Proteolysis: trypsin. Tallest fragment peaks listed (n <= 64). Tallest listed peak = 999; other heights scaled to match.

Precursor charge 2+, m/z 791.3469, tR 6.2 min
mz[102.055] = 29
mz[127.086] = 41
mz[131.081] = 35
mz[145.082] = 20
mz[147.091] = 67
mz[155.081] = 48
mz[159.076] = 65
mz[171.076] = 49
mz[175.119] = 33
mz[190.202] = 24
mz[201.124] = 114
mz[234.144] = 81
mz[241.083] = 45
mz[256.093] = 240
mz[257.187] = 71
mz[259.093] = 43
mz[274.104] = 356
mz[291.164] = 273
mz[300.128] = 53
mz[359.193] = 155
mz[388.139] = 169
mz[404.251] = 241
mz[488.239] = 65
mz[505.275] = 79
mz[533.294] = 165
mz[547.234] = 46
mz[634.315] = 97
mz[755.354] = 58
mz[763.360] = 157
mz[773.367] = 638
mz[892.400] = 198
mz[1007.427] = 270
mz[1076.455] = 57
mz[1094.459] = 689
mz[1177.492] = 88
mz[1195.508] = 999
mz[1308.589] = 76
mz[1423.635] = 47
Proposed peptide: ASDITSDEEEQTTR
Probability: 99%
Modified residues: none | Chemical formula: C61H100N18O31 | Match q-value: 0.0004 | Neutral mass: 1580.679 Da | Order not fixed by the main ion series: A1-S2, Q11-T13
Interpreted peaks: 102.055 = imm(E); 131.081 = a2; 159.076 = b2; 175.119 = y1; 241.083 = internal-EE-H2O; 256.093 = b3-H2O; 259.093 = internal-EE; 274.104 = b3; 488.239 = b5; 505.275 = y4; 634.315 = y5; 763.360 = y6; 892.400 = y7; 1007.427 = y8; 1076.455 = y9-H2O; 1094.459 = y9; 1177.492 = y10-H2O; 1195.508 = y10; 1308.589 = y11